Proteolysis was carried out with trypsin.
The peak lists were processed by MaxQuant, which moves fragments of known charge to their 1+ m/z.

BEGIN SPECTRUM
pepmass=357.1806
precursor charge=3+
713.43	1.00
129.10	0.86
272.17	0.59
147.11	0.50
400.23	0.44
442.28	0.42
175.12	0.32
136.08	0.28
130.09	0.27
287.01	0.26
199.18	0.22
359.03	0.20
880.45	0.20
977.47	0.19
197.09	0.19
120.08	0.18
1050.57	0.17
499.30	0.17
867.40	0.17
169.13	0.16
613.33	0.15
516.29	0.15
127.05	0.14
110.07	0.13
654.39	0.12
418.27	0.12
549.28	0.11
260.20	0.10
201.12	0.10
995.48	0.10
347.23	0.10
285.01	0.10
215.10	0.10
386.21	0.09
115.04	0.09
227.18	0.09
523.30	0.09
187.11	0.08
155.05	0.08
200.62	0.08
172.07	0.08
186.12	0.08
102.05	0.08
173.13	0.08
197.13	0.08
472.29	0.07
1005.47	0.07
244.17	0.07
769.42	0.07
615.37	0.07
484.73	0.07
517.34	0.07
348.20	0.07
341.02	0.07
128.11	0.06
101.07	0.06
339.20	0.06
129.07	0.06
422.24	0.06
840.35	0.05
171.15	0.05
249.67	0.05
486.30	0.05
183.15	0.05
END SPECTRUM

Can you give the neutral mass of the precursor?
1068.520 Da, found by subtracting 1.00728 from the m/z and multiplying the difference by 3.

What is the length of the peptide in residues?
10 residues in total.

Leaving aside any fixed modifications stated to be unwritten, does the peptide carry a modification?
Negative.

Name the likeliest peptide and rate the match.
- GNEDHVASIK (99%)

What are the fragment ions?
129.10 -> y1-18; 147.11 -> y1; 130.09 -> y1-17; 880.45 -> y8-18; 110.07 -> immonium H; 654.39 -> y6; 418.27 -> y4; 260.20 -> y2; 201.12 -> y4-17(2+); 995.48 -> y9-17; 347.23 -> y3; 155.05 -> b2-17; 172.07 -> b2; 102.05 -> immonium E; 769.42 -> y7; 517.34 -> y5

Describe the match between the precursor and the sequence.
Theory gives m/z 357.1806; the error is then 0.0 ppm.

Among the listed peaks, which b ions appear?
b2.

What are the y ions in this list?
y1, y2, y3, y4, y5, y6 and y7.